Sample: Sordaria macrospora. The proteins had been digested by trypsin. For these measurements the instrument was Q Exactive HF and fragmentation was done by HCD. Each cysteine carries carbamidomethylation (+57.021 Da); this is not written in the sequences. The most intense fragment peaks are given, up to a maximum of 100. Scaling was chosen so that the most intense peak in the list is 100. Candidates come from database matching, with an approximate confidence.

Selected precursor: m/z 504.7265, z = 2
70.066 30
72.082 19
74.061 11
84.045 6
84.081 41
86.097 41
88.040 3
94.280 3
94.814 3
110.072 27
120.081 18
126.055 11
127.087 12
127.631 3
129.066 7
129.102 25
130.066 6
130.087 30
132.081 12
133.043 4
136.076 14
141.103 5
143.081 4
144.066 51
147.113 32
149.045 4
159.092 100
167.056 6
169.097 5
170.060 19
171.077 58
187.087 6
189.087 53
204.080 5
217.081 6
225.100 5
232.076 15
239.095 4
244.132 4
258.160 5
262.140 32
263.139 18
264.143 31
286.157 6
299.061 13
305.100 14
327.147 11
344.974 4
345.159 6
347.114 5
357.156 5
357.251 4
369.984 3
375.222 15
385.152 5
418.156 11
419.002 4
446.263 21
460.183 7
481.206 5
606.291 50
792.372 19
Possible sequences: {"DTWCALDK": "confident, 99%"}
Molecular formula: C43H65N11O15S
Calculated mass: 1007.4382 Da
Explained intensity: 54%
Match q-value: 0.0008
Residues whose order the peaks leave open: D1-T2
Peak labels: imm. W = 159.09; a2 = 189.09; y5 = 606.29; imm. L/I = 86.10; imm. K-NH3 = 84.08; y2 = 262.14; y1 = 147.11; y1-NH3 = 130.09; y1-H2O = 129.10; y4 = 446.26; y6 = 792.37; y3 = 375.22; int. CA = 232.08; imm. T = 74.06; int. WCA = 418.16; int. CALD = 460.18; b2 = 217.08; int. CAL = 345.16; b3-H2O = 385.15; int. CA-CO = 204.08; y2-H2O = 244.13; imm. C(cam) = 133.04; a1 = 88.04